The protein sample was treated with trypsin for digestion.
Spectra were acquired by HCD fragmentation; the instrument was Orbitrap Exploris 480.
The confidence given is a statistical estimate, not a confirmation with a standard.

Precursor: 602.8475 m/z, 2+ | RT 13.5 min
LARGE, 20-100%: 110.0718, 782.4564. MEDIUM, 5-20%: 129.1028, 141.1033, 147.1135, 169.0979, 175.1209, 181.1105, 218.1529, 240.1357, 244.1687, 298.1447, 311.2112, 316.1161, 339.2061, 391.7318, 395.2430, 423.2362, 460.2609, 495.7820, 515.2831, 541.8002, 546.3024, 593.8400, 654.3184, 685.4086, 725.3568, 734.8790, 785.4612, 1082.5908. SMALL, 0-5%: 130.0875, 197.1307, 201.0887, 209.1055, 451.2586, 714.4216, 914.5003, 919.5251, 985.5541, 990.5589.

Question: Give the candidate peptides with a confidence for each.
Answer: LTAHPQALTPR, very strong

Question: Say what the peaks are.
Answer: y1 at 175.1209, y6 at 685.4086, y7 at 782.4564, y7++ at 391.7318, y8 at 919.5251, y8++ at 460.2609, y9 at 990.5589, y9++ at 495.7820, y10++ at 546.3024, b4 at 423.2362, y8-H2O++ at 451.2586, b2-H2O at 197.1307, a4 at 395.2430, p-H2O++ at 593.8400, internal AH-CO at 181.1105, internal AH at 209.1055, H immonium at 110.0718